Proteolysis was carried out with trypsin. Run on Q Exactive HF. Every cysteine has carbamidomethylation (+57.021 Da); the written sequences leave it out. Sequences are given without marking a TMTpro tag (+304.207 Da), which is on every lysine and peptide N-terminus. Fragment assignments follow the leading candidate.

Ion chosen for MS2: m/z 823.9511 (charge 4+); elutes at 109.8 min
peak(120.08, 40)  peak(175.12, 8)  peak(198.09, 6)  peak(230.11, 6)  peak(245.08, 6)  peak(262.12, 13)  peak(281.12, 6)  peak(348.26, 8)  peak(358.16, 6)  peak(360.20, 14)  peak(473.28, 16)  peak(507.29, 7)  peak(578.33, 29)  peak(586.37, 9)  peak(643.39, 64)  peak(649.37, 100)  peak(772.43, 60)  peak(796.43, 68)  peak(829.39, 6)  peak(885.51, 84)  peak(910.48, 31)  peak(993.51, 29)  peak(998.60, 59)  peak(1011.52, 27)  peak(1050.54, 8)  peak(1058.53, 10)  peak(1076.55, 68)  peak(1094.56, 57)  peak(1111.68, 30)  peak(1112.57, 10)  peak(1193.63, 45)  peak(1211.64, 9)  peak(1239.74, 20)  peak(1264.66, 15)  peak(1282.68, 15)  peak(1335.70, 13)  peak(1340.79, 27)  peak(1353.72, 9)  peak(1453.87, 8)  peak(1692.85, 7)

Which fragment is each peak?
649.37 (b4), 885.51 (y8), 796.43 (b5), 643.39 (y6), 772.43 (y7), 998.60 (y9), 1094.56 (b8-18), 1193.63 (b9-18), 120.08 (F immonium), 910.48 (b6), 1111.68 (y10), 578.33 (b3), 993.51 (b7-18), 1340.79 (y12), 1011.52 (b7), 1239.74 (y11), 473.28 (y4), 1282.68 (b10), 1264.66 (b10-18), 360.20 (y3), 1335.70 (b11-18), 262.12 (FN internal), 1112.57 (b8), 1353.72 (b11), 1211.64 (b9), 586.37 (y5), 1453.87 (y13), 175.12 (y1), 507.29 (b2), 1692.85 (b14-18), 245.08 (ED internal), 358.16 (LED internal), 230.11 (TQ internal)

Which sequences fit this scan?
MAAAFNTTVAALEDELTQLILEGLINAR [confident]

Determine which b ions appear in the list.
b2, b3, b4, b5, b6, b7, b8, b9, b10 and b11.